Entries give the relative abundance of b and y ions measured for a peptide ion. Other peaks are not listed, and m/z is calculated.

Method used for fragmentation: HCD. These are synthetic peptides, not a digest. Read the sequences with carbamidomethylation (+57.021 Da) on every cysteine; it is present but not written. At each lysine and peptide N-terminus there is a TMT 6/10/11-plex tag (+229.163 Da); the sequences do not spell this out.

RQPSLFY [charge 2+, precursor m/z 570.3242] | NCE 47
182.081|468 <y1>
329.150|255 <y2>
349.711|999 <b4++>
386.271|914 <b1>
406.253|106 <b5++>
479.787|42 <b6++>
514.330|128 <b2>
611.383|64 <b3>
698.415|319 <b4>
811.499|64 <b5>

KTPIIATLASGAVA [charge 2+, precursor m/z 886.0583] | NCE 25
404.214|10 <y5>
475.251|10 <y6>
592.394|70 <b7++>
648.936|160 <b8++>
684.455|320 <b9++>
688.476|10 <b2>
727.971|220 <b10++>
756.482|240 <b11++>
792.000|999 <b12++>
841.534|629 <b13++>
898.613|10 <b4>
1011.697|20 <b5>
1082.734|20 <b6>
1183.781|10 <b7>
1296.865|20 <b8>
1367.903|30 <b9>

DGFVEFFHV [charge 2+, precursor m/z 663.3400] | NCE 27
255.145|799 <y2>
345.197|40 <b1>
389.200|50 <y6++>
402.214|150 <y3>
462.734|80 <y7++>
549.282|130 <y4>
604.801|999 <b8++>
648.355|80 <b4>
678.325|20 <y5>
777.393|320 <y6>
924.461|410 <y7>
981.483|20 <y8>
1071.535|839 <b7>

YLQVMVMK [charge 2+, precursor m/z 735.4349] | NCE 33
376.276|599 <y1>
393.234|999 <b1>
506.318|729 <b2>
507.316|779 <y2>
606.385|609 <y3>
634.376|889 <b3>
733.445|719 <b4>
737.425|919 <y4>
836.494|500 <y5>
864.485|420 <b5>
963.553|380 <b6>
964.552|539 <y6>
1077.636|390 <y7>
1094.594|140 <b7>

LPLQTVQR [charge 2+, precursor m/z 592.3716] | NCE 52
175.119|609 <y1>
303.178|110 <y2>
343.254|999 <b1>
402.246|60 <y3>
440.307|140 <b2>
503.294|70 <y4>
553.391|350 <b3>
631.352|50 <y5>
681.450|130 <b4>
744.436|40 <y6>
782.497|20 <b5>
841.489|130 <y7>

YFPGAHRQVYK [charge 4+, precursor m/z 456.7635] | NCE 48
376.276|539 <y1>
393.234|999 <b1>
461.787|40 <y5++>
529.790|20 <b7++>
530.317|30 <y6++>
539.339|170 <y2>
540.302|370 <b2>
565.835|20 <y7++>
594.346|80 <y8++>
637.355|10 <b3>
638.407|50 <y3>
642.872|20 <y9++>
694.376|50 <b4>
765.413|30 <b5>
766.466|50 <y4>

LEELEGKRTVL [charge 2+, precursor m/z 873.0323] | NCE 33
231.170|40 <y2>
343.254|639 <b1>
451.803|300 <y6++>
472.297|609 <b2>
488.319|70 <y4>
572.866|290 <y8++>
601.339|539 <b3>
637.388|340 <y9++>
701.909|110 <y10++>
707.427|480 <b8++>
714.424|290 <b4>
757.951|390 <b9++>
807.485|779 <b10++>
843.466|999 <b5>
902.598|879 <y6>
1031.641|170 <y7>
1144.725|240 <y8>
1257.745|80 <b7>
1273.768|200 <y9>
1402.810|310 <y10>

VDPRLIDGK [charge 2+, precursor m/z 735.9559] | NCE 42
329.239|60 <b1>
376.276|60 <y1>
433.297|460 <y2>
444.266|360 <b2>
465.800|20 <y6++>
514.327|999 <y7++>
548.324|130 <y3>
661.408|80 <y4>
697.419|20 <b4>
774.492|110 <y5>
1027.646|90 <y7>
1038.615|30 <b7>

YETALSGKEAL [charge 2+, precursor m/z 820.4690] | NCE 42
132.102|30 <y1>
393.234|989 <b1>
522.276|999 <b2>
623.324|769 <b3>
654.882|170 <b8++>
689.440|120 <y4>
694.361|919 <b4>
719.403|220 <b9++>
746.461|310 <y5>
754.922|60 <b10++>
807.445|430 <b5>
833.493|430 <y6>
894.477|190 <b6>
946.577|160 <y7>
951.498|90 <b7>
1017.614|140 <y8>
1118.662|130 <y9>
1247.704|80 <y10>

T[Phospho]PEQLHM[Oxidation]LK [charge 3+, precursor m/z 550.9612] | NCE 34
318.701|50 <y3++>
376.276|589 <y1>
387.231|569 <y4++>
411.184|769 <b1>
443.773|80 <y5++>
489.360|999 <y2>
507.802|50 <y6++>
508.237|470 <b2>
581.762|140 <b7++>
620.850|440 <y8++>
636.395|529 <y3>
637.280|200 <b3>
765.338|330 <b4>
773.454|130 <y4>
878.422|400 <b5>
886.538|20 <y5>

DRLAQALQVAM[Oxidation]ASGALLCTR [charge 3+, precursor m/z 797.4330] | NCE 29
175.119|21 <y1>
276.167|21 <y2>
345.197|42 <b1>
407.243|21 <b5++>
436.197|83 <y3>
442.761|83 <b6++>
499.303|229 <b7++>
548.268|42 <y10++>
549.281|42 <y4>
563.333|999 <b8++>
583.786|21 <y11++>
612.867|666 <b9++>
648.385|687 <b10++>
662.365|104 <y5>
721.903|375 <b11++>
733.403|62 <y6>
757.422|312 <b12++>
790.424|270 <y7>
800.938|146 <b13++>
829.448|83 <b14++>
864.967|104 <b15++>
877.456|375 <y8>
884.515|42 <b6>
921.509|62 <b16++>
948.493|312 <y9>
978.051|42 <b17++>
997.599|83 <b7>
1095.529|125 <y10>
1125.658|104 <b8>
1166.566|187 <y11>
1224.726|62 <b9>
1265.634|42 <y12>
1295.763|21 <b10>

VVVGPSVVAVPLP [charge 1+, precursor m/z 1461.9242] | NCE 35
326.207|20 <y3>
329.239|619 <b1>
428.307|999 <b2>
527.375|749 <b3>
584.397|509 <b4>
681.450|20 <b5>
768.482|330 <b6>
867.550|420 <b7>
966.619|609 <b8>
1037.656|649 <b9>
1136.724|150 <b10>

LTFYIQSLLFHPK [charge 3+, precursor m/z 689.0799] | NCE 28
305.697|210 <y3++>
343.254|20 <b1>
376.276|60 <y1>
379.232|80 <y4++>
435.774|70 <y5++>
444.302|10 <b2>
473.328|999 <y2>
492.316|20 <y6++>
535.832|20 <y7++>
591.370|50 <b3>
599.861|20 <y8++>
610.387|220 <y3>
754.434|100 <b4>
757.456|170 <y4>
796.956|280 <b11++>
811.469|10 <y11++>
861.993|30 <y12++>
867.518|100 <b5>
870.540|70 <y5>
995.576|40 <b6>
1070.656|20 <y7>
1082.608|70 <b7>
1195.692|50 <b8>
1308.776|90 <b9>
1455.845|110 <b10>